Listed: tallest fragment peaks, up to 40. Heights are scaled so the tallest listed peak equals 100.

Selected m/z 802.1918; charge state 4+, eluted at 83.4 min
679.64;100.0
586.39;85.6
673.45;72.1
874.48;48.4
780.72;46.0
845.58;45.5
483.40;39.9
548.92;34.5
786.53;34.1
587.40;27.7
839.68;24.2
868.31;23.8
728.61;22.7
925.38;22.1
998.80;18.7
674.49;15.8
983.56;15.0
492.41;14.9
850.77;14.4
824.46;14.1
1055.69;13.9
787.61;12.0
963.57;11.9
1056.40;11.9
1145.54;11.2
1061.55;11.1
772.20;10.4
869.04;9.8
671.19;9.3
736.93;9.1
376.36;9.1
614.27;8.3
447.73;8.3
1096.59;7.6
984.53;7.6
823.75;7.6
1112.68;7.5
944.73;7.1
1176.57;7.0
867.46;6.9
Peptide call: (+229.16)-LEAAGGPSALNFDSPSSLFESLISPIK(+229.16) (prob. 99%)
Modifications: a TMT 6/10/11-plex tag on the N-terminus and a TMT 6/10/11-plex tag on K27 | Precursor mass error: +1.8 ppm | Matched intensity: 54% | Protein: Ribosomal oxygenase 2 (RIOX2, Q8IUF8) | Position in protein: 24-50 | Taxon: Homo sapiens | Neutral mass: 3204.738 Da | Order taken from the database: L1-A4, G5-A9, P15-L22, P25-I26
Identified fragments: y1 376.36 | b9^2 492.41 | b10^2 548.92 | y3 586.39 | y3+i 587.40 | b4 614.27 | y4 673.45 | y4+i 674.49 | b13^2 736.93 | b14^2 780.72 | y5 786.53 | y5+i 787.61 | y13^2 824.46 | y14^2 867.46 | y15^2 925.38 | b18-H2O^2 963.57 | b9 983.56 | b9+i 984.53 | y16^2 998.80 | y17^2 1055.69 | b10 1096.59

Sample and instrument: The sample was taken from Homo sapiens. The proteins had been digested by trypsin. Instrument = Orbitrap Fusion; fragmentation = CID. Fragments were measured at unit resolution, so match them within 0.5 m/z.